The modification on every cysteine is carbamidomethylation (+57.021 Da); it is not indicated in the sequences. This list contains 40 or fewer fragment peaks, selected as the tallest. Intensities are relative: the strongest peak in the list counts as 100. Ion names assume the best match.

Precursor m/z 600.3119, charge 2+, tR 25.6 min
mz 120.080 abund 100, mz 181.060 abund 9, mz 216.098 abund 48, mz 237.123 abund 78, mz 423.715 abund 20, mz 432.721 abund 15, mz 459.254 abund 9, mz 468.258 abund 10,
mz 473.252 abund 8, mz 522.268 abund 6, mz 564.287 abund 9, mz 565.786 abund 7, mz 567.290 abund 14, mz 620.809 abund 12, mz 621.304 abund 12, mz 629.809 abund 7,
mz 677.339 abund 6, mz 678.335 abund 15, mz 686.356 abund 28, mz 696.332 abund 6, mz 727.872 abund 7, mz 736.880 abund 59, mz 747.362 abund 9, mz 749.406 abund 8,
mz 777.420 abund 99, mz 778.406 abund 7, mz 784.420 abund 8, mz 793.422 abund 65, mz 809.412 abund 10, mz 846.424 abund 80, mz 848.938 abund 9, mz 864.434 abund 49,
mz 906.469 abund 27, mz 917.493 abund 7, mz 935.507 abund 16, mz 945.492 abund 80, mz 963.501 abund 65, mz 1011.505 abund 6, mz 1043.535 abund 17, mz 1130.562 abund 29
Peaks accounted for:
y(2) +FA	237.12
b(5)	564.29
b(6) +G	621.30
b(7) +G	678.34
b(9) +VS	864.43
b(9)++	432.72
b(10) +V	963.50
y(10)-H2O	1011.51
b(9)-H2O	846.42
b(9)-H2O++	423.72
b(10)-H2O	945.49
b(10)-H2O++	473.25
a(10)	935.51
immonium F	120.08
Plausible peptides:
1) VAQQHGGVSVFA [probable]
Chemical formula: C53H82N16O16
Theoretical neutral mass: 1198.6095 Da
Mass error: -0.2 ppm
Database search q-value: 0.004
Protein match: ATP synthase subunit beta (atpD1, A0A0D8FYN2)
Protein positions: 186-197
Precursor neutral mass: 1198.609 Da

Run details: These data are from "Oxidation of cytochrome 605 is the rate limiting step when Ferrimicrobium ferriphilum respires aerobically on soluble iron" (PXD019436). Sample source (organism): Ferrimicrobium acidiphilum DSM 19497. The sample: strain: DSM 19497; material: cells. The digesting enzyme was trypsin. MS/MS on Orbitrap Fusion, fragmentation by HCD.